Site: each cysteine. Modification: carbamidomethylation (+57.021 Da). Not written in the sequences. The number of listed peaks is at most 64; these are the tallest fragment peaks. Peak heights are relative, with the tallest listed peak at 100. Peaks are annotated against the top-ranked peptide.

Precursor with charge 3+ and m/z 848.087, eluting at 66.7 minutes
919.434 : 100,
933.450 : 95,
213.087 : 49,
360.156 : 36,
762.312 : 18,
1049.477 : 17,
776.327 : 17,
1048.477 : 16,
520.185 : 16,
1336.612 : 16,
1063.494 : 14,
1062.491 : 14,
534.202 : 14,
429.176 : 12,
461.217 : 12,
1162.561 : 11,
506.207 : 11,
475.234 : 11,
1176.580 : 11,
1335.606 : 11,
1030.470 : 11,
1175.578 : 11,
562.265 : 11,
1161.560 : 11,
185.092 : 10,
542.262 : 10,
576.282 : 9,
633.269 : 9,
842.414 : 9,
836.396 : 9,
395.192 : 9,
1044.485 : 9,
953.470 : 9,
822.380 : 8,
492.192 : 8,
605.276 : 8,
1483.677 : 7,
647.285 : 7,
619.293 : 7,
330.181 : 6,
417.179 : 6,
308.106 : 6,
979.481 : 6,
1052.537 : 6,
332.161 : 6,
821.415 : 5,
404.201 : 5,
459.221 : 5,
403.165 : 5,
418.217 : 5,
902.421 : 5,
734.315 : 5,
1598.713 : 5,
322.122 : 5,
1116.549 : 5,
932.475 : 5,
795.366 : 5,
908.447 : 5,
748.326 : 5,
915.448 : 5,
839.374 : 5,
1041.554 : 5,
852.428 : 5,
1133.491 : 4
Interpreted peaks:
* 795.366 = y7
* 908.447 = y8 +L
* 979.481 = y9 +A
* 1116.549 = y10 +H
* 1175.578 = b21-H2O++
* 842.414 = p-NH3+++
Best match: QAM[+15.9949]GYIYDKQLVHALFESGAER (prob. 60%)
Neutral mass: 2541.239 Da

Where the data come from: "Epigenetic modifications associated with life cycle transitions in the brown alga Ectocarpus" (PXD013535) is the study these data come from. Organism: Ectocarpus siliculosus. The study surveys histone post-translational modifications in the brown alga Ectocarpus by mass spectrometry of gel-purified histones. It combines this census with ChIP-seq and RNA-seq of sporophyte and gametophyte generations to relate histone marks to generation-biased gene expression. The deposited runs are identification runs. Sample details: strain: Ec32; material: histones from isolated nuclei; extract: acid-extracted histones, SDS-PAGE gel band, protease digest. Digested with trypsin. Spectra were recorded on Q Exactive HF-X using HCD fragmentation.